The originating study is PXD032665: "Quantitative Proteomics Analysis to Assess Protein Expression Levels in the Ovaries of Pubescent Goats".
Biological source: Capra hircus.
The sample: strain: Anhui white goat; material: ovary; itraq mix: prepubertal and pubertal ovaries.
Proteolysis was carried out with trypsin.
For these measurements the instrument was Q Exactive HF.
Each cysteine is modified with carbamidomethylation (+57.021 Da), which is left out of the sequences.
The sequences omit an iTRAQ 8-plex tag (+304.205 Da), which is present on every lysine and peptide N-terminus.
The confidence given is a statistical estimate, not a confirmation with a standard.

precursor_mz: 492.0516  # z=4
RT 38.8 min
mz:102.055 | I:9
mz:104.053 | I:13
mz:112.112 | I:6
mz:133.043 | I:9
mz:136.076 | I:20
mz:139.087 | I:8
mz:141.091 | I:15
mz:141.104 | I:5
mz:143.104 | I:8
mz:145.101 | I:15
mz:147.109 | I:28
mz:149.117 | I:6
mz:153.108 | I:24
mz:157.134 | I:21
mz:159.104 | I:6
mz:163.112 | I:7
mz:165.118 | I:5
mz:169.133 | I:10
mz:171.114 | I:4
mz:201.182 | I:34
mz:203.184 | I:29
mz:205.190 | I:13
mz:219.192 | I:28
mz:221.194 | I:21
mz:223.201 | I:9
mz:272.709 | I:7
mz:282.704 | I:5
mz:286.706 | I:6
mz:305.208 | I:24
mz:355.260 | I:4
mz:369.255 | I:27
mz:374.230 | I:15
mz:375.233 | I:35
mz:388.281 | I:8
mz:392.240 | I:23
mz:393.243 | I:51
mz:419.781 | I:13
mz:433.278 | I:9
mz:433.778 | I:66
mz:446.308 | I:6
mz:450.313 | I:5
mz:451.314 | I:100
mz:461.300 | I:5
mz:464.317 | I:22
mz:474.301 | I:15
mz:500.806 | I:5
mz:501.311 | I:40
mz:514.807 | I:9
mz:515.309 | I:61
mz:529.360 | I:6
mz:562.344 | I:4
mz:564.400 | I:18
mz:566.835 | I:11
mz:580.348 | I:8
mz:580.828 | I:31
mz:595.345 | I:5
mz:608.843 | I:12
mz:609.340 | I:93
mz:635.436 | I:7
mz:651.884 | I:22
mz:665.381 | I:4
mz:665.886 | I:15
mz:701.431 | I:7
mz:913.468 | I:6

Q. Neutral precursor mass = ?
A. With 1.00728 as the proton mass, (m/z − 1.00728) × 4 = 1964.177 Da.

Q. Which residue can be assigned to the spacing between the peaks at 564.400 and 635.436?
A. The two peaks differ by 71.036; this matches alanine (A), residue mass 71.037.

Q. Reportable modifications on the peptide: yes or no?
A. No modifications to list.

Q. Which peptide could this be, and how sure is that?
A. KEYMGLAIK, 99%

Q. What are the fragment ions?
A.
102.055,imm. E
104.053,imm. M
136.076,imm. Y
282.704,y2(2+)
305.208,intact tag
369.255,b1(2+)
433.778,b2(2+)
451.314,y1
515.309,b3(2+)
564.400,y2
580.828,b4(2+)
609.340,b5(2+)
635.436,y3
665.886,b6(2+)

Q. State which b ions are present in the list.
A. b1, b2, b3, b4, b5 and b6.